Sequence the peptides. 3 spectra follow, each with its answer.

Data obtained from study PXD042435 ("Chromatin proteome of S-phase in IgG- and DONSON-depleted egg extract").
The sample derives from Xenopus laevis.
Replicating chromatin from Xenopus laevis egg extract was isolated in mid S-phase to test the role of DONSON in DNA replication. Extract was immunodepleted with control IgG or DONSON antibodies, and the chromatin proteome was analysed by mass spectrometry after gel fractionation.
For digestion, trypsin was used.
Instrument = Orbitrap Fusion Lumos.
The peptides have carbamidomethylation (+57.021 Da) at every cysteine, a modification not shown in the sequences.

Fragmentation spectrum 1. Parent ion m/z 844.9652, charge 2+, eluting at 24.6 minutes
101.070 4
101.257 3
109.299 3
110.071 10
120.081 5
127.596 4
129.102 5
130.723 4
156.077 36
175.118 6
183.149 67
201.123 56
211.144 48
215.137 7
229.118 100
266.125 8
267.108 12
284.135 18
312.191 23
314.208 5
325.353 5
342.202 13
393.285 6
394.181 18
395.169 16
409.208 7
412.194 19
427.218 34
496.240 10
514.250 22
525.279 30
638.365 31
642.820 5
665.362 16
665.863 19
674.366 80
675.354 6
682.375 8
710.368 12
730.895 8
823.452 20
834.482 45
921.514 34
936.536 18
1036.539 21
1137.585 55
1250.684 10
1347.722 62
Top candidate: DLIPLTDSPVIIQQH (prob. 99%)
Peaks accounted for: 156.077: y1 +H; 284.135: y2 +Q; 412.194: y3 +Q; 525.279: y4 +I; 638.365: y5 +I; 834.482: y7 +PV; 921.514: y8 +S; 1036.539: y9 +D; 1137.585: y10 +T; 1347.722: y12 +PL; 674.366: y12 2+; 229.118: b2 +DL; 342.202: b3 +I; 266.125: y2-H2O; 267.108: y2-NH3; 394.181: y3-H2O; 395.169: y3-NH3; 665.362: y12-H2O 2+; 201.123: a2; 314.208: a3; 183.149: internal-IP-CO; 211.144: internal-IP; 215.137: internal-LT; 312.191: internal-PLT; 427.218: internal-PLTD; 514.250: internal-PLTDS; 101.070: imm. Q; 110.071: imm. H; 665.863: y12-H2O 2+ iso1

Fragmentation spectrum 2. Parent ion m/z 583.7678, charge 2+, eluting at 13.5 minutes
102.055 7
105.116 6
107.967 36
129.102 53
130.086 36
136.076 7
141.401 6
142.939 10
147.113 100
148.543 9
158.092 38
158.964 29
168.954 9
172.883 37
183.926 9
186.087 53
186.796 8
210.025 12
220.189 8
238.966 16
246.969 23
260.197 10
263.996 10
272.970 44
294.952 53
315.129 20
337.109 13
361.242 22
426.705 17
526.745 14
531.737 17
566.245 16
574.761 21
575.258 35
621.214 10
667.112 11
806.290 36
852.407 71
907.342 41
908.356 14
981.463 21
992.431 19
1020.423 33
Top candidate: NAEPQEDTIK + a sodium ion in place of a proton (+21.982 Da) (site open) (prob. 90%)
Peaks accounted for: 147.113: y1 +K; 260.197: y2 +I; 361.242: y3 +T; 852.407: y7; 426.705: y7 2+; 526.745: y9 2+ +AE; 186.087: b2 +NA; 315.129: b3 +E; 806.290: b7; 907.342: b8 +T; 1020.423: b9 +I; 129.102: y1-H2O; 130.086: y1-NH3; 158.092: a2; 992.431: a9; 574.761: precursor-H2O 2+; 575.258: precursor-NH3 2+; 102.055: imm. E

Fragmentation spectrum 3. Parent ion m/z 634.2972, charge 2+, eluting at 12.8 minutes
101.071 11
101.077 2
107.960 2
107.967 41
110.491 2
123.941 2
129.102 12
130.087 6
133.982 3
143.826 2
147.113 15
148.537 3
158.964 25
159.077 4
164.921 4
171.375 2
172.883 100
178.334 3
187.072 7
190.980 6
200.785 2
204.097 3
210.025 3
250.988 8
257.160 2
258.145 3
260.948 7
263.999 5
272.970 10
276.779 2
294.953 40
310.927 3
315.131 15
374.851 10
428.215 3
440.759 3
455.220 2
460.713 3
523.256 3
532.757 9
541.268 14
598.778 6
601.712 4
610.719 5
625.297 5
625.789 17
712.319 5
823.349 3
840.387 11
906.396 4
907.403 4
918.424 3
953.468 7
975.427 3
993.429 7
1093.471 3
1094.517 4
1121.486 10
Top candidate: ADQLQEQASQK and a sodium ion in place of a proton (+21.982 Da), position not fixed by the fragments (prob. 90%)
Peaks accounted for: 147.113: y1 +K; 712.319: y6; 840.387: y7 +Q; 953.468: y8 +L; 541.268: y9 2+ +Q; 598.778: y10 2+ +D; 187.072: b2 +AD; 315.131: b3 +Q; 428.215: b4 +L; 906.396: b8; 993.429: b9 +S; 1121.486: b10 +Q; 129.102: y1-H2O; 130.087: y1-NH3; 257.160: y2-H2O; 258.145: y2-NH3; 532.757: y9-NH3 2+; 159.077: a2; 625.297: precursor-H2O 2+; 625.789: precursor-NH3 2+; 101.071: imm. Q; 907.403: b8 iso1